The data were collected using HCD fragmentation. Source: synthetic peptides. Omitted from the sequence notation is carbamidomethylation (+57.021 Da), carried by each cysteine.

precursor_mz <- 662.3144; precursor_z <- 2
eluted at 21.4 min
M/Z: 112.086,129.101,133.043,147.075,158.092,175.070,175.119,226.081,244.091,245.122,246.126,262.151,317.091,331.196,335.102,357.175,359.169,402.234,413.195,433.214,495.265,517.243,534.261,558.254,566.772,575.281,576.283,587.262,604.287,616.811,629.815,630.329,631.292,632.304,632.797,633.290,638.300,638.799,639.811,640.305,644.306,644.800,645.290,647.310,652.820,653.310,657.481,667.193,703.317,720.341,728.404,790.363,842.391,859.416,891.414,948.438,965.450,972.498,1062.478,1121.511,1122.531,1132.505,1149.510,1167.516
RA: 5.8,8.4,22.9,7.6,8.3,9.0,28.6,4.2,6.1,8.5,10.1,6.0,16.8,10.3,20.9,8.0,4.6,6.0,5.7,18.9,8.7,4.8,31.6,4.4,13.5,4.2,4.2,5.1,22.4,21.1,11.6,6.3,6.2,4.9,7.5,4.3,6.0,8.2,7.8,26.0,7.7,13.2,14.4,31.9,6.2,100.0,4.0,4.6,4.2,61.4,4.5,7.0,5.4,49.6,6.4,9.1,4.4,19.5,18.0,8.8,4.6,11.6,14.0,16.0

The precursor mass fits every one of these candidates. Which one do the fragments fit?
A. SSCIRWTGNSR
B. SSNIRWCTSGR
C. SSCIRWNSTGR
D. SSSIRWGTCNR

Candidate A. b and y ions matched in the spectrum: 15 for A, 4 for B, 10 for C and 4 for D.

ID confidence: very strong, 99%
Marked peaks: precursor-H2O++ at 653.310 | y6 at 720.341 | y7-NH3 at 859.416 | y5 at 534.261 | y1 at 175.119 | imm. C(cam) at 133.043 | b5 at 604.287 | b3 at 335.102 | y8-NH3 at 972.498 | y4 at 433.214 | b9 at 1062.478 | b3-H2O at 317.091 | b10 at 1149.510 | y9-NH3++ at 566.772 | b8 at 948.438 | b2 at 175.070 | a10 at 1121.511 | y8++ at 495.265 | y2-NH3 at 245.122 | y1-NH3 at 158.092 | a2 at 147.075 | b6 at 790.363 | b7 at 891.414 | y2 at 262.151 | imm. R-NH3 at 112.086 | b5-NH3 at 587.262 | y3-NH3 at 359.169 | y9++ at 575.281 | y6-NH3 at 703.317